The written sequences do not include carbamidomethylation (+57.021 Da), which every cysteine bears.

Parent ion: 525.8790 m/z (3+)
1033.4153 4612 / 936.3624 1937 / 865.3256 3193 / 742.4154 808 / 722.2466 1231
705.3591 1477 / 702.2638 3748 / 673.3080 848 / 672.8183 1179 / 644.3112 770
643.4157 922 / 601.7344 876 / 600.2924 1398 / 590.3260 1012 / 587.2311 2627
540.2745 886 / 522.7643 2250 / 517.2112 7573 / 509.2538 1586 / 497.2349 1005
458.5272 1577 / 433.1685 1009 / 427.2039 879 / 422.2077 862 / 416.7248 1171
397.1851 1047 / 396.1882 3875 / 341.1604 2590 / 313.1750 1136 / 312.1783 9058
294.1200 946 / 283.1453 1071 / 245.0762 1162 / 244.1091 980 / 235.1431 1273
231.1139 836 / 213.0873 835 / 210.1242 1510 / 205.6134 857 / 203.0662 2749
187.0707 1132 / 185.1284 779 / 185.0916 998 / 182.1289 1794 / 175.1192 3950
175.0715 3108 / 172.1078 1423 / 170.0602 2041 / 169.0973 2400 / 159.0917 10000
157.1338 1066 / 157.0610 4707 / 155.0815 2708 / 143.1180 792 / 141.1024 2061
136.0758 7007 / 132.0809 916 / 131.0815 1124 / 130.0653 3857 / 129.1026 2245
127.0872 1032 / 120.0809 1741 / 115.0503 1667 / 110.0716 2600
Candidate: SDPGWPAYDCDHR [very strong]
Mods: only the fixed ones | Intensity explained: 61% | Bonds covered: 9 of 12 | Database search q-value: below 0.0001 | Source protein: Carboxylic ester hydrolase (FRAAL0556, Q0RT70) | Position in protein: 553-565 | Species: Frankia alni | Residues the ladder does not order: S1-D2, P3-W5
Explained peaks:
- y1, 175.1192
- y2, 312.1783
- y3, 427.2039
- y4, 587.2311
- y4^2+, 294.1200
- y5, 702.2638
- y6, 865.3256
- y6^2+, 433.1685
- y7, 936.3624
- y8, 1033.4153
- y8^2+, 517.2112
- y11^3+, 458.5272
- b2, 203.0662
- y9-NH3^2+, 601.7344
- a2, 175.0715
- internal PG-CO, 127.0872
- internal PA-CO, 141.1024
- internal PG, 155.0815
- internal PA, 169.0973
- internal DP-CO, 185.0916
- internal DP, 213.0873
- internal GW, 244.1091
- internal PGW, 341.1604
- internal PGWPA, 509.2538
- internal PAYDCD, 722.2466
- imm H, 110.0716
- imm Y, 136.0758
- imm W, 159.0917

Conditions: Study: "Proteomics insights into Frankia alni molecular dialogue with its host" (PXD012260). The specimen is from Frankia alni ACN14a. Sample details: strain: ACN14a. The sample was digested using trypsin. Spectrometer: Q Exactive.